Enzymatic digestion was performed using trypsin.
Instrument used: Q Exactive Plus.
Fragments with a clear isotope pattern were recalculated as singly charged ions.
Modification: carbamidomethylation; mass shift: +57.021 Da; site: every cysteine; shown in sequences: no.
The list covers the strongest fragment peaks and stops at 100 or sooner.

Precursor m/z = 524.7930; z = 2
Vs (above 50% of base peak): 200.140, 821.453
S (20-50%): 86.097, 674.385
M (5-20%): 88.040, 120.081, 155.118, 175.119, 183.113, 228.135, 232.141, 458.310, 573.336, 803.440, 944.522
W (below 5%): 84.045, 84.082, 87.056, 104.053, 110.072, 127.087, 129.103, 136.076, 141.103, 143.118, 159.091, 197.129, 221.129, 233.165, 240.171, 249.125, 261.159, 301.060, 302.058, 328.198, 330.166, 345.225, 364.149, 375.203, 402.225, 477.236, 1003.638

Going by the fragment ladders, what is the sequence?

Precursor m/z 524.7930 at 2+ works out to 1047.571 Da neutral mass.

y ions read from the C-terminal end; the starting point is water plus a proton (19.018):
y1 175.119: +156.101 = R
y2 232.141: +57.022 = G
y3 345.225: +113.084 = L/I
y4 458.310: +113.085 = L/I
y5 573.336: +115.026 = D
y6 674.385: +101.049 = T
y7 821.453: +147.068 = F
Final y -> MH+: 227.13 = a gap that fits A + R, or L/I + N, or Q + V (order open)

b ladder from the N-terminus, baseline proton = 1.007:
b2 228.135: +227.128 = a gap that fits A + R, or L/I + N, or Q + V (order open)
b3 375.203: +147.068 = F

So far the sequence reads {227.128}FTDLLGR, with masses in place of the unread parts. I and L are not distinguished.

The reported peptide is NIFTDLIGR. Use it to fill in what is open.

227.128: NI, 227.127 by calculation
Whole peptide: calculated 1047.571 Da, measured 1047.571.

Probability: 0.99
Identified fragments: 86.10: Imm-L/I; 87.06: a(1); 88.04: Imm-D; 120.08: Imm-F; 175.12: y(1); 200.14: a(2); 221.13: internal-FT-CO; 228.14: b(2); 232.14: y(2); 233.17: internal-IF-CO; 249.13: internal-FT; 261.16: internal-IF; 328.20: y(3)-NH3; 330.17: internal-TDL; 345.23: y(3); 364.15: internal-FTD; 375.20: b(3); 402.23: y(7)-H2O^2+; 458.31: y(4); 477.24: internal-IFTD; 573.34: y(5); 674.39: y(6); 803.44: y(7)-H2O; 821.45: y(7)